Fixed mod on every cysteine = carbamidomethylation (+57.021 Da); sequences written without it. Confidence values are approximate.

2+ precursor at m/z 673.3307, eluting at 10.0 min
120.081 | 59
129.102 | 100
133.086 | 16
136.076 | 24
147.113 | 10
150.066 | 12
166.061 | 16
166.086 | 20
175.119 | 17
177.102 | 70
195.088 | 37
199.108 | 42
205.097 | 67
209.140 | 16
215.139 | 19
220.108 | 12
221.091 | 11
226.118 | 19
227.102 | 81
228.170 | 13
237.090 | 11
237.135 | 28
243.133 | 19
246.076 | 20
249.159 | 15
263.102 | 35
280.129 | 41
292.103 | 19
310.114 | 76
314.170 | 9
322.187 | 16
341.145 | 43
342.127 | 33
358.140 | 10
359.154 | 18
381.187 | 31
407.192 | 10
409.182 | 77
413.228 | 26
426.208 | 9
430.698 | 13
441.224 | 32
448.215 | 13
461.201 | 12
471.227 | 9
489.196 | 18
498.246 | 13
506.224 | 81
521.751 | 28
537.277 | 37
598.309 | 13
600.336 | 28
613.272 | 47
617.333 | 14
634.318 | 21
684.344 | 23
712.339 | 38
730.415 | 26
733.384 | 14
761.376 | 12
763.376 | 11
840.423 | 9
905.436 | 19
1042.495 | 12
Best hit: GFVHGDVKPENF (very strong, 99%)
Formula: C62H88N16O18 | Calculated mass: 1344.6463 Da | Error: +0.4 ppm | Bonds covered: 9 of 11 | Neutral mass: 1344.647 Da | Cleavage: one end was not made by the enzyme
Assigned peaks:
m/z 166.086: y1
m/z 280.129: y2
m/z 506.224: y4
m/z 634.318: y5
m/z 733.384: y6
m/z 905.436: y8
m/z 1042.495: y9
m/z 521.751: y9²⁺
m/z 205.097: b2
m/z 441.224: b4
m/z 498.246: b5
m/z 613.272: b6
m/z 712.339: b7
m/z 263.102: y2-NH3
m/z 489.196: y4-NH3
m/z 177.102: a2
m/z 413.228: a4
m/z 684.344: a7
m/z 310.114: internal HGD
m/z 341.145: internal PEN
m/z 409.182: internal VHGD
m/z 120.081: Imm-F

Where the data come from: Sample organism: Arabidopsis thaliana. Digest: trypsin. The instrument was Q Exactive HF, and the fragmentation method was HCD.